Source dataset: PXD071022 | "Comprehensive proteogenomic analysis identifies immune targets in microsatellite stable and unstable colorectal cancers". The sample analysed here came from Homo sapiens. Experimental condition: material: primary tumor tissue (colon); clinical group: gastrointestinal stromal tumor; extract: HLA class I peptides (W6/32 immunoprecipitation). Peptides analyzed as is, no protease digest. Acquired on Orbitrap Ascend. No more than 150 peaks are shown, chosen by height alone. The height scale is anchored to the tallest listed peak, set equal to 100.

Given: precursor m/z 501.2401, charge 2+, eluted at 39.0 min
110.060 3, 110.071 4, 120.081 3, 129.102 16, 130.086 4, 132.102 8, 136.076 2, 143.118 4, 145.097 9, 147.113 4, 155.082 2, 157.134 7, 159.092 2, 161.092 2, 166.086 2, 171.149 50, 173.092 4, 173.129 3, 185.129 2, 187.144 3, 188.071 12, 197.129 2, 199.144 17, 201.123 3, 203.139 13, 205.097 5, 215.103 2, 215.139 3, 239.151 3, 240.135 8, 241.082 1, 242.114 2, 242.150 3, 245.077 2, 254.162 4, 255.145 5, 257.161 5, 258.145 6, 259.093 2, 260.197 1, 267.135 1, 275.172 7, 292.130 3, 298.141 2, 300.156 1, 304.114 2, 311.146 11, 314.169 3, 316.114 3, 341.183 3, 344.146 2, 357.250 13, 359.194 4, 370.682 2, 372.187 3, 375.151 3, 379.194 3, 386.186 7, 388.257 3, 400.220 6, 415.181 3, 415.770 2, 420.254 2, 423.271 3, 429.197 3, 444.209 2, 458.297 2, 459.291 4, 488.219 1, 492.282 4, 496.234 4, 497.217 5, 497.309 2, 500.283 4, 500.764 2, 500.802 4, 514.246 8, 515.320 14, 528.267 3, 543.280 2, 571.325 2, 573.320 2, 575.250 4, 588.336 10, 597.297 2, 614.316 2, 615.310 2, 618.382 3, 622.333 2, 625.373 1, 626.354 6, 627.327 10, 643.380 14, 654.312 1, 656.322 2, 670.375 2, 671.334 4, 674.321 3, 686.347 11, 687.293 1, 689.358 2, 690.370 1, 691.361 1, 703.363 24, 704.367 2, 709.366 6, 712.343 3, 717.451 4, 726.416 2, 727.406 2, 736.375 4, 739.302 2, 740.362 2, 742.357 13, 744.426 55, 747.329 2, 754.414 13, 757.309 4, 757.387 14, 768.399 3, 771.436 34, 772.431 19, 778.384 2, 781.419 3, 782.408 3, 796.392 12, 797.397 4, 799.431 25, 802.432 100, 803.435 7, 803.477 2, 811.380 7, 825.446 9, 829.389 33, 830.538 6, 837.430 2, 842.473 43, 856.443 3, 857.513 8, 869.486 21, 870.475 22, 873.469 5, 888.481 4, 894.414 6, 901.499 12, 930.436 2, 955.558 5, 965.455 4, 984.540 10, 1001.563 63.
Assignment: ATSDIQMVH
Confidence: probable, 90%
Close rivals: -
Modified residues: none
Formula: C41H68N12O15S
Error: +0.9 ppm
Matched intensity: 11%
Bonds covered: 7 of 8
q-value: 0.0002
Species: Homo sapiens
Measured neutral mass: 1000.466 Da
Interpreted peaks: y(7) (829.39), y(6) (742.36), y(5) (627.33), a(2) (145.10), y(4) (514.25), y(3) (386.19), y(7)-18 (811.38), y(4)-17 (497.22), y(2) (255.15), b(2) (173.09), y(4)-18 (496.23), H immonium (110.07), y(5)(2+) (314.17), b(4) (375.15), b(2)-18 (155.08), b(3)-18 (242.11), y(8) (930.44), b(7) (747.33)
Looks chimeric with: VVVDEAIQK, 2+, precursor 500.79. Ions: y(1) (147.11), b(2) (199.14), y(2) (275.17), y(3) (388.26), y(4) (459.29), y(5) (588.34), y(6) (703.36), y(7) (802.43), y(8) (901.50)